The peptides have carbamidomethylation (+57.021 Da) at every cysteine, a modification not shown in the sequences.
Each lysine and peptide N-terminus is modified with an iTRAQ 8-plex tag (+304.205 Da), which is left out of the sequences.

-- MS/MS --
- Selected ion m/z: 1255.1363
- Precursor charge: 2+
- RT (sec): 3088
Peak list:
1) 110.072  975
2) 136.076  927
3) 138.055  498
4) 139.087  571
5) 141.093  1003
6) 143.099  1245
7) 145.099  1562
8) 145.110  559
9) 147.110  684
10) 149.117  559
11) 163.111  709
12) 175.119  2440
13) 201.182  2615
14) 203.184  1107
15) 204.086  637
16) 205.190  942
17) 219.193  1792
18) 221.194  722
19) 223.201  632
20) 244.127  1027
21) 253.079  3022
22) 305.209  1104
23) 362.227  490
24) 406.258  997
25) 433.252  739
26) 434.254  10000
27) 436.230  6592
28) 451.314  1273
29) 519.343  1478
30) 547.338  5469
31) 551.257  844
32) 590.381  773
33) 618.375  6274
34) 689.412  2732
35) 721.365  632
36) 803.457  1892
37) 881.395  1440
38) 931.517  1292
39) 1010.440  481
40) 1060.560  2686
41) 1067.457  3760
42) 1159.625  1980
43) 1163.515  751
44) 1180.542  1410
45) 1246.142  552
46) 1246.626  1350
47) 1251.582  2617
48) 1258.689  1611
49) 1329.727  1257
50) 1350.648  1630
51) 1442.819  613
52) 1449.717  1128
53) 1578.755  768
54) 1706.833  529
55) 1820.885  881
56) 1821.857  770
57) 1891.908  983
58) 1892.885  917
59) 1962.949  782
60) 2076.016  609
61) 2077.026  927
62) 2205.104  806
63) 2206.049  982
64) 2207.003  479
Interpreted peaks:
175.12 y1
436.23 y3
551.26 y4
721.37 y6
881.40 y7
1010.44 y8
1067.46 y9
1180.54 y10
1251.58 y11
1350.65 y12
1449.72 y13
1578.76 y14
1706.83 y15
1891.91 y17
1962.95 y18
2076.02 y19
434.25 b1
547.34 b2
618.38 b3
689.41 b4
803.46 b5
931.52 b6
1060.56 b7
1159.63 b8
1258.69 b9
1329.73 b10
1442.82 b11
1163.52 y10-NH3
406.26 a1
519.34 a2
590.38 a3
1246.14 precursor-H2O(2+)
1246.63 precursor-NH3(2+)
2077.03 y19 iso1
Hits: {"ELAANQEVVAIGECGLDFNR": 0.99}
Calculated monoisotopic mass: 2508.2585 Da
Mass error: -0.2 ppm
Matched intensity: 70%
Bond coverage: 17 of 19
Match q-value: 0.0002
Source protein: Deoxyribonuclease TATDN1 (C7M84_023780, A0A3R7QLS6)
Location: 109-128
Protein's organism: Penaeus vannamei
Order taken from the database: G15-L16, F18-N19

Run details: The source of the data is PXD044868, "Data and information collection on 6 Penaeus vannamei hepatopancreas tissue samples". The sample originates from Penaeus vannamei. The sample: material: hepatopancreas; treatment: white spot syndrome virus infection; time: 12 h post infection. Enzyme used for proteolysis: trypsin. Recorded on Q Exactive HF.